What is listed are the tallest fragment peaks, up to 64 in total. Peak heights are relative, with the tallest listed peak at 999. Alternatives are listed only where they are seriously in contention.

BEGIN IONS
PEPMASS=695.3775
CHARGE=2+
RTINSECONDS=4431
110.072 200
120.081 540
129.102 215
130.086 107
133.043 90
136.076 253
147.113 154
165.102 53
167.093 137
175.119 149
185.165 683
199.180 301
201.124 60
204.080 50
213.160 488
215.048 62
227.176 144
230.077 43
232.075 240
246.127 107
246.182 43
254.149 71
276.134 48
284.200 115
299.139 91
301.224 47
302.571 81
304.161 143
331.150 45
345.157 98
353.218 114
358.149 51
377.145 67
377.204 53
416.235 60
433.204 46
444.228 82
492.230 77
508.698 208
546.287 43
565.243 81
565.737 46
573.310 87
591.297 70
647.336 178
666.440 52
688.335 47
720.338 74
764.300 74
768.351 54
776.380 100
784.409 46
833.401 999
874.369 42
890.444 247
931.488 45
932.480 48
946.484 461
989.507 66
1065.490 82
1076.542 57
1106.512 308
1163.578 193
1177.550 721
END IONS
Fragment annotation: 147.113 [y1 +K]; 377.204 [y3 +TE]; 492.230 [y4 +D]; 591.297 [y5 +V]; 720.338 [y6 +E]; 890.444 [y8 +GI]; 989.507 [y9 +V]; 1076.542 [y10 +S]; 1163.578 [y11 +S]; 227.176 [b2 +IL]; 129.102 [y1-H2O]; 130.086 [y1-NH3]; 199.180 [a2]
What it could be: {"ILSSVGIEVDTEK": "high, 99%"}
PTMs: none; Molecular formula: C60H104N14O23; Theoretical neutral mass: 1388.7399 Da; Share of listed intensity explained: 18%; Protein's organism: Tenebrio molitor; Observed mass: 1388.740 Da; Residues whose order the peaks leave open: G6-I7, T11-E12
Apparently also in the isolation window: VIAC(cam)IGETLEER/2 at m/z 695.36, with 175.119 [y1]; 213.160 [b2]; 304.161 [y2]; 433.204 [y3]; 444.228 [b4]; 546.287 [y4]; 647.336 [y5]; 776.380 [y6]; 833.401 [y7]; 946.484 [y8]; 1106.512 [y9]; 1177.550 [y10]

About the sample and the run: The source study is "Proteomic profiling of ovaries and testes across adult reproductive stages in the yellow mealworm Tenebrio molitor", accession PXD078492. Sample: Tenebrio molitor. Sample details: material: ovary; time: 1 days post-eclosion. Peptides were produced with trypsin as the protease. MS2 spectra: HCD, acquired on Q Exactive HF.